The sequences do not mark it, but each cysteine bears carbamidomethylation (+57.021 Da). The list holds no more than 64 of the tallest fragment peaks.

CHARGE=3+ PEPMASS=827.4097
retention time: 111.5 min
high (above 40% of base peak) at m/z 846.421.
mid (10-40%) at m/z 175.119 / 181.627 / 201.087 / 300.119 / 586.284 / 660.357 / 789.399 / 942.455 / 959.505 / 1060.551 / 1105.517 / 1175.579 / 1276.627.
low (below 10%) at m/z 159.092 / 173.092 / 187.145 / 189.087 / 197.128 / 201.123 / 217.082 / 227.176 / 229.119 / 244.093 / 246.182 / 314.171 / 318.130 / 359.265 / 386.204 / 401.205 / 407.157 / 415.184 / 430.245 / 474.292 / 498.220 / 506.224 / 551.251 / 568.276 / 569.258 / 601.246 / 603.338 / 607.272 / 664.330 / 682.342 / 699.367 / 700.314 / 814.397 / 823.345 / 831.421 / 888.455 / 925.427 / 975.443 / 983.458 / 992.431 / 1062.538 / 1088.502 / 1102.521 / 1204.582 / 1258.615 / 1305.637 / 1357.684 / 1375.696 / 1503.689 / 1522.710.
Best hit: AEISNAIDQYVTDTIGEGEDLVK
Chance of being right: 0.99
Not ruled out: none found
Modified residues: none
Monoisotopic mass: 2479.1966 Da
Share of listed intensity explained: 83%
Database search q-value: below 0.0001
Protein match: Bifunctional purine biosynthesis protein ATIC (Atic, G3I1V4)
Protein positions: 485-507
Taxon: Cricetulus griseus
Neutral mass: 2479.207 Da
Stretches of unproven order: A1-E2, N5-A6, V22-K23
Assignments:
a2: 173.092
int. TD-CO: 189.087
b2: 201.087
int. IS: 201.123
int. TD: 217.082
int. ID: 229.119
int. DQ: 244.093
y2: 246.182
int. TDT-H2O: 300.119
b3: 314.171
int. TDT: 318.130
y3: 359.265
int. ISNA: 386.204
b4: 401.205
int. DQY: 407.157
int. GEDL: 415.184
y4: 474.292
b5-NH3: 498.220
int. DQYV: 506.224
b6-H2O: 568.276
b6-NH3: 569.258
b6: 586.284
y5: 603.338
y6: 660.357
b7-NH3: 682.342
b7: 699.367
y7: 789.399
b8: 814.397
y8: 846.421
b9-NH3: 925.427
b9: 942.455
y9: 959.505
y10: 1060.551
b10: 1105.517
y11: 1175.579
b11: 1204.582
y12-H2O: 1258.615
y12: 1276.627
b12: 1305.637
y13-H2O: 1357.684
y13: 1375.696
b14-H2O: 1503.689

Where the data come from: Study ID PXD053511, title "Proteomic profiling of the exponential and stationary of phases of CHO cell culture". Source species: Cricetulus griseus. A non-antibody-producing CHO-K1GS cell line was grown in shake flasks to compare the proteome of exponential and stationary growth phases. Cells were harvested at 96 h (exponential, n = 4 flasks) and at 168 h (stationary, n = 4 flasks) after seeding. Experimental condition: strain: CHO-K1GS (non-antibody producing); material: cell pellet; medium: CD FortiCHO with 4 mM L-glutamine; treatment: cycloheximide before harvest; dose: 100 µg/ml for 5 min; time: 96 h (exponential phase). Protein cleavage by trypsin. Instrument: Orbitrap Eclipse, HCD.